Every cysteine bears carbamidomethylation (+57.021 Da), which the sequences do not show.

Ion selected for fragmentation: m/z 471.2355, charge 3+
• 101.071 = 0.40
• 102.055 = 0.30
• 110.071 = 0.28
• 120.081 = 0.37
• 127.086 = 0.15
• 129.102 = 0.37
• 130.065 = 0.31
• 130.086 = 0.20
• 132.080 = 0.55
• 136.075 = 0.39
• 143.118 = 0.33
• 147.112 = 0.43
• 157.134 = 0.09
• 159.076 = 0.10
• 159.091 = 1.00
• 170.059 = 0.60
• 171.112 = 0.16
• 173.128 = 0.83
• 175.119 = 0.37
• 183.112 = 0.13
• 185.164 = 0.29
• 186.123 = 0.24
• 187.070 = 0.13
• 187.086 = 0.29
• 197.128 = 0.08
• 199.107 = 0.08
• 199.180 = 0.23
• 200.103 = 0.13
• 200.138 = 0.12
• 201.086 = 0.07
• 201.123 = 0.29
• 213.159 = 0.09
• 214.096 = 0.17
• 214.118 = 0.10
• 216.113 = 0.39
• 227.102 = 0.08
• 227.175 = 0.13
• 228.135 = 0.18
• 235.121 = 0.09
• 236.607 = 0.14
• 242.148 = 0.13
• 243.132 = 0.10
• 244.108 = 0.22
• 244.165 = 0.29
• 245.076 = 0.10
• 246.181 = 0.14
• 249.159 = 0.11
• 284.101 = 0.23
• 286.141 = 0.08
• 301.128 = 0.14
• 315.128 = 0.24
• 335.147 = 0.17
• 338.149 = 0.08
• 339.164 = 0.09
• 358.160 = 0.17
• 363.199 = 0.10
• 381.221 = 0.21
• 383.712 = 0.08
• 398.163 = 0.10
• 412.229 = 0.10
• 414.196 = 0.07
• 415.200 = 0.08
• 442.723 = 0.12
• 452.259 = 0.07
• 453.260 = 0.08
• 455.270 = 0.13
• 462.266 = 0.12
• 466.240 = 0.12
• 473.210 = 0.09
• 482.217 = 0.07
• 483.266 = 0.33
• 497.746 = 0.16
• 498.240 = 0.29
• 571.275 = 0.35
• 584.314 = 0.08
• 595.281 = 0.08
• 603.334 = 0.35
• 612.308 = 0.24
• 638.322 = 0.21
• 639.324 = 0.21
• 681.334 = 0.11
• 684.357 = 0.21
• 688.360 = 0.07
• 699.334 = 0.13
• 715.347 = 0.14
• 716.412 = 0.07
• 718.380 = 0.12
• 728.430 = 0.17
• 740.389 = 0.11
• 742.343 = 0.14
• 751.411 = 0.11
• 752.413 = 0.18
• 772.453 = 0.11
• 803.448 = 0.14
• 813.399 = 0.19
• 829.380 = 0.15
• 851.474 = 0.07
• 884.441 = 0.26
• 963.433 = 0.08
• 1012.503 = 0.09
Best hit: WNVQAEIVHCR, probability 99%
Mods: only the fixed ones | Precursor error: +1.4 ppm | Explained intensity: 25% | Neutral mass: 1410.685 Da
Identified fragments:
101.071 imm Q
102.055 imm E
110.071 imm H
159.091 imm W
175.119 y(1)
236.607 y(3)++
284.101 b(2)-NH3
286.141 y(4)++
301.128 b(2)
335.147 y(2)
442.723 y(7)++
497.746 y(8)-H2O++
498.240 y(8)-NH3++
571.275 y(4)
684.357 y(5)
813.399 y(6)
884.441 y(7)
1012.503 y(8)
Looks chimeric with: GWDAQVLGEAPHK, charge 3, m/z 469.90; its peaks: y(1) 147.112, b(2) 244.108, y(3) 381.221, y(4) 452.259, y(6) 638.322, y(7) 751.411

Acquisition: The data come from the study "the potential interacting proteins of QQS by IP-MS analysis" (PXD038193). Sample source (organism): Arabidopsis thaliana. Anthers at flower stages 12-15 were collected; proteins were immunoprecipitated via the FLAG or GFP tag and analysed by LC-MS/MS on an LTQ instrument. Protease: trypsin. The measurements used LTQ as the mass spectrometer and HCD for fragmentation.